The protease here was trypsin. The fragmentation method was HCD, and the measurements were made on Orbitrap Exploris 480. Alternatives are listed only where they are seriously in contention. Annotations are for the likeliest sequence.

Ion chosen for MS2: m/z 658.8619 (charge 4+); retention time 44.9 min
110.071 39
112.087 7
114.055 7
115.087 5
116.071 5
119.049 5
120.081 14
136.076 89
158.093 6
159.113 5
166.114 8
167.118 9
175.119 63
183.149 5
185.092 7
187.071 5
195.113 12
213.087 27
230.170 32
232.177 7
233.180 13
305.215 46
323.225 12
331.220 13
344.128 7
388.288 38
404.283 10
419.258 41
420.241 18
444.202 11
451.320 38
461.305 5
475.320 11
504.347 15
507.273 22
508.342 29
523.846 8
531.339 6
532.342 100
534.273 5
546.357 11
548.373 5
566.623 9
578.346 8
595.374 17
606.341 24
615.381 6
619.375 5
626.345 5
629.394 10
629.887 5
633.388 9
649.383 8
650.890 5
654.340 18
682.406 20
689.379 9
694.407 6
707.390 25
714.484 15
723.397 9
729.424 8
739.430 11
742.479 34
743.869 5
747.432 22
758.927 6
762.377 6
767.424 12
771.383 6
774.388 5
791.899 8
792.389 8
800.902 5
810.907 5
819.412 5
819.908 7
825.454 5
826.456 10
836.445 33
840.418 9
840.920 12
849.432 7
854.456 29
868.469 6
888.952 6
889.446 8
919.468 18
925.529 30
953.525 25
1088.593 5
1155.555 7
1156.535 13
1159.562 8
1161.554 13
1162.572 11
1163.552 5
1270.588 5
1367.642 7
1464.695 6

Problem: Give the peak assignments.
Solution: 451.320 (y1 +K[TMTpro]) | 508.342 (y2 +G) | 595.374 (y3 +S) | 682.406 (y4 +S) | 868.469 (y6 +GE) | 650.890 (y7++ +K[TMTpro]) | 758.927 (y9++ +SE) | 114.055 (b1 +[Acetyl]-A) | 444.202 (b4 +CAR) | 654.340 (b6 +PL) | 767.424 (b7 +I) | 854.456 (b8 +S) | 953.525 (b9 +V) | 578.346 (y3-NH3) | 836.445 (b8-H2O) | 626.345 (a6) | 739.430 (a7) | 826.456 (a8) | 925.529 (a9) | 619.375 (EK[TMTpro]G internal) | 649.383 (SEK[TMTpro] internal) | 112.087 (Imm-R-NH3) | 136.076 (Imm-Y) | 305.215 (tag ion)

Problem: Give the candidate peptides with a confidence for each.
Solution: [Acetyl]-ACARPLISVYSEK[TMTpro]GESSGK[TMTpro]
Chance of being right: 0.99
Lower-ranked matches: none